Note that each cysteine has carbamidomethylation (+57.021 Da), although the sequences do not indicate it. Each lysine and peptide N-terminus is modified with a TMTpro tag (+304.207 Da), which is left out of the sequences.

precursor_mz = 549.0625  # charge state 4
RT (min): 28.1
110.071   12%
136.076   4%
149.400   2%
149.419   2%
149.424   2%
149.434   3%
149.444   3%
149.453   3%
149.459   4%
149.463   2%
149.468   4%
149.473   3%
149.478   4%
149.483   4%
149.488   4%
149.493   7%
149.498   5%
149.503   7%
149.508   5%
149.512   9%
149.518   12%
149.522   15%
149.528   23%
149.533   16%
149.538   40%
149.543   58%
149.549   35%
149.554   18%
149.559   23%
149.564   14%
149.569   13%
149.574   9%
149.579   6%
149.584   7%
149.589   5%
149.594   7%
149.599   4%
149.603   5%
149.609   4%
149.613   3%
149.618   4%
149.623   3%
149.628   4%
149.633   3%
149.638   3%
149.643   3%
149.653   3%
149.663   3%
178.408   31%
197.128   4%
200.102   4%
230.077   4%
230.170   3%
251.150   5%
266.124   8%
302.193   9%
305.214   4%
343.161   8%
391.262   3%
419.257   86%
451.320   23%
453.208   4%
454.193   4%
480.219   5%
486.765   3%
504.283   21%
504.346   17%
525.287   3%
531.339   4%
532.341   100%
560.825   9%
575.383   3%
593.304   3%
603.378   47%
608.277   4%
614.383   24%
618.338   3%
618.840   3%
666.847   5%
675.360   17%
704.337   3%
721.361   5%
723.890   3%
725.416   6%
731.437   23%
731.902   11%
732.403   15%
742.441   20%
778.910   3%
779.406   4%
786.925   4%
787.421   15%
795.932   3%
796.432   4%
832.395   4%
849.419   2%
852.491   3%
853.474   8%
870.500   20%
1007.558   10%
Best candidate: NLAQLNDIHQQYK
Chance of being right: 0.99
Modified residues: only the fixed ones
Calculated mass: 2192.2199 Da
Precursor mass error: +0.5 ppm
Bonds covered: 12 of 12
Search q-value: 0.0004
Protein's organism: Homo sapiens
Order taken from the database: none
Explained peaks: y1 (451.320); y2 (614.383); y3 (742.441); y4 (870.500); y5 (1007.558); y5²⁺ (504.283); y6²⁺ (560.825); y7²⁺ (618.338); y8²⁺ (675.360); y9²⁺ (731.902); y10²⁺ (795.932); b1 (419.257); b2 (532.341); b3 (603.378); b4 (731.437); y3-NH3 (725.416); y4-H2O (852.491); y4-NH3 (853.474); y8-NH3²⁺ (666.847); y10-H2O²⁺ (786.925); y10-NH3²⁺ (787.421); a1 (391.262); a2 (504.346); a3 (575.383); int. AQ (200.102); int. ND (230.077); int. IH (251.150); int. HQ (266.124); int. LND (343.161); int. NDIH (480.219); immonium H (110.071); immonium Y (136.076); whole tag (305.214); y7²⁺ iso1 (618.840); y9²⁺ iso1 (732.403); y10²⁺ iso1 (796.432)

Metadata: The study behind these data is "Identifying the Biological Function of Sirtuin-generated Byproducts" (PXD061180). Sampled organism(s): Homo sapiens. Sample details: strain: HCT116; material: cell lysate; extract: soluble fraction after 48-58 °C heat gradient; multiplexed treatments: water control, O-acetyl-ADP-ribose, ADP-ribose, nicotinamide, NAD, AMP (1 mM each). Digestion enzyme: trypsin. Tandem mass spectra were obtained on Orbitrap Fusion Lumos by means of HCD fragmentation.